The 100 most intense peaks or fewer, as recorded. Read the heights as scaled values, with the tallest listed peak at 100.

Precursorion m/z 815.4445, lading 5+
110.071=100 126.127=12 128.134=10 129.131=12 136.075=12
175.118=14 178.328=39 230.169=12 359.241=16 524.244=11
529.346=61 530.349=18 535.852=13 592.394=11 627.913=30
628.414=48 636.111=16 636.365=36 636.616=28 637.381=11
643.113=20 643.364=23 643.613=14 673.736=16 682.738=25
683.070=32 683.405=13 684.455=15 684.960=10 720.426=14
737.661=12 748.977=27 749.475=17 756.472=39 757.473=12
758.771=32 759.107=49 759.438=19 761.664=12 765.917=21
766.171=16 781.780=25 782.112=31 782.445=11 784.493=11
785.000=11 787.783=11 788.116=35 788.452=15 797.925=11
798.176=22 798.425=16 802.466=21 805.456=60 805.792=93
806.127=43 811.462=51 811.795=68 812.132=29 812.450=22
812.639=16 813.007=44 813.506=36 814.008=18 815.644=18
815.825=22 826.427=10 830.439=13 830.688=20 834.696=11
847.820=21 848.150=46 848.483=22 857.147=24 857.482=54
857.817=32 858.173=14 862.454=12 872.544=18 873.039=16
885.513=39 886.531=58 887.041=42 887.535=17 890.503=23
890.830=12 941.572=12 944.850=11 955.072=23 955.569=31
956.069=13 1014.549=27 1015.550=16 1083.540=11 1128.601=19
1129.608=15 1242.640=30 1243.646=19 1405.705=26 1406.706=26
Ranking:
1. (+229.16)-ALEAVK(+229.16)LAIEAGFHHIDSAHVYNNEEQVGLAIR, very high
PTMs: a TMT 6/10/11-plex tag on the N-terminus and a TMT 6/10/11-plex tag on K6; Elemental formula: C177[13C]8H292N48[15N]2O53; Calculated mass: 4072.1900 Da; Intensity explained: 59%; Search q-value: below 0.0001; Protein match: Aldo-keto reductase family 1 member C2 (AKR1C2, P52895); Position in protein: 34-66; Order taken from the database: A1-K6, G29-L30, A31-I32
Peak identities: 110.071 -> imm. H, 126.127 -> reporter ion, 128.134 -> reporter ion, 129.131 -> reporter ion, 136.075 -> imm. Y, 175.118 -> y1, 230.169 -> cleaved tag, 359.241 -> y3, 529.346 -> y5, 530.349 -> y5 M+1, 535.852 -> b6++, 592.394 -> b7++, 627.913 -> b8++, 628.414 -> y6, 682.738 -> b15+++, 683.070 -> b15+++ M+1, 683.405 -> b15+++ M+2, 684.455 -> b9++, 684.960 -> b9++ M+1, 720.426 -> b16+++, 748.977 -> b10++, 749.475 -> b10++ M+1, 756.472 -> y7, 757.473 -> y7 M+1, 758.771 -> b17+++, 759.107 -> b17+++ M+1, 759.438 -> b17+++ M+2, 784.493 -> b11++, 785.000 -> b11++ M+1, 787.783 -> b18+++, 811.462 -> b19+++, 811.795 -> b19+++ M+1, 812.132 -> b19+++ M+2, 813.007 -> b12++, 813.506 -> b12++ M+1, 814.008 -> b12++ M+2, 857.147 -> b20+++, 857.482 -> b20+++ M+1, 857.817 -> b20+++ M+2, 885.513 -> y8, 886.531 -> b13++, 887.041 -> b13++ M+1, 887.535 -> b13++ M+2, 955.072 -> b14++, 955.569 -> b14++ M+1, 956.069 -> b14++ M+2, 1014.549 -> y9, 1015.550 -> y9 M+1, 1128.601 -> y10, 1129.608 -> y10 M+1, 1242.640 -> y11, 1243.646 -> y11 M+1, 1405.705 -> y12, 1406.706 -> y12 M+1

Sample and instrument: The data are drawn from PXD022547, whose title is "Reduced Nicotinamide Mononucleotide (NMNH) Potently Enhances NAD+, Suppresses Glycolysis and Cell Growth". The sample comes from Homo sapiens. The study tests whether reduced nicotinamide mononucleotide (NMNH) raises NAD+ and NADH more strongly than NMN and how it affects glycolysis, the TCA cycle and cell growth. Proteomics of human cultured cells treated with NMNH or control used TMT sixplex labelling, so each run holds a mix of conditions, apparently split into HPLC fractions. Recorded for this sample: material: cultured cells. Enzyme: trypsin. Spectra were recorded on Orbitrap Fusion Lumos using HCD fragmentation.